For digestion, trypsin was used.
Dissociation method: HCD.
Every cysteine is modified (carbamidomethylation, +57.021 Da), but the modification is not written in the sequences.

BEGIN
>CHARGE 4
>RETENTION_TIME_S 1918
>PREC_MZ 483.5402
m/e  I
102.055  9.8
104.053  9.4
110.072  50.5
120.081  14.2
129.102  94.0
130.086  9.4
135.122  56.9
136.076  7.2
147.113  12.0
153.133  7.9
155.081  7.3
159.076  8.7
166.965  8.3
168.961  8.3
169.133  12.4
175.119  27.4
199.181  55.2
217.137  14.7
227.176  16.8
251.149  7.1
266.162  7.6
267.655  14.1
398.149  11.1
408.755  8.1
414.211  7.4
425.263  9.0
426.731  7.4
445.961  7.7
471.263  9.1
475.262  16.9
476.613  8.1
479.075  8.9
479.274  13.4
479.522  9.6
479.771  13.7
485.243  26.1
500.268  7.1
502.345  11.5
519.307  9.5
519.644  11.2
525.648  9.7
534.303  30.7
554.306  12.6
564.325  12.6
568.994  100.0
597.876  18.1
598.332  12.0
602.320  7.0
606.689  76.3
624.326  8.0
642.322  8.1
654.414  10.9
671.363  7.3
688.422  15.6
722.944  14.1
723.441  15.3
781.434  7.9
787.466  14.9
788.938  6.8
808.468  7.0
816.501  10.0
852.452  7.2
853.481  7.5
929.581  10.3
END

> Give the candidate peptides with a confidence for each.
ILMEHIHKLKADKARK, confident, 99%

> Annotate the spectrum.
m/z 102.055: immonium E
m/z 104.053: immonium M
m/z 110.072: immonium H
m/z 129.102: y1-H2O
m/z 130.086: y1-NH3
m/z 147.113: y1
m/z 199.181: a2
m/z 227.176: b2
m/z 251.149: int HI
m/z 266.162: int HK
m/z 398.149: int MEH
m/z 408.755: y7^2+
m/z 479.274: prec-NH3^4+
m/z 479.522: prec-NH3^4+ iso1
m/z 479.771: prec-NH3^4+ iso2
m/z 502.345: y4
m/z 568.994: y14^3+
m/z 597.876: y10^2+
m/z 606.689: y15^3+
m/z 624.326: b5
m/z 654.414: y11^2+
m/z 688.422: y6
m/z 722.944: y12^2+
m/z 723.441: y12^2+ iso1
m/z 787.466: y13^2+
m/z 816.501: y7
m/z 929.581: y8

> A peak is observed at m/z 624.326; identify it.
m/z 624.326 is labelled b5, which refers to the first 5 residues (ILMEH), charge 1+.

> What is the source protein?
Large ribosomal subunit protein eL19 (RPL19, P84098), residues 137 to 152.

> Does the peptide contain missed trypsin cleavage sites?
Missed cleavages: 4; C-terminal to K8, K10, K13 and R15.

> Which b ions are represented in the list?
b2 and b5.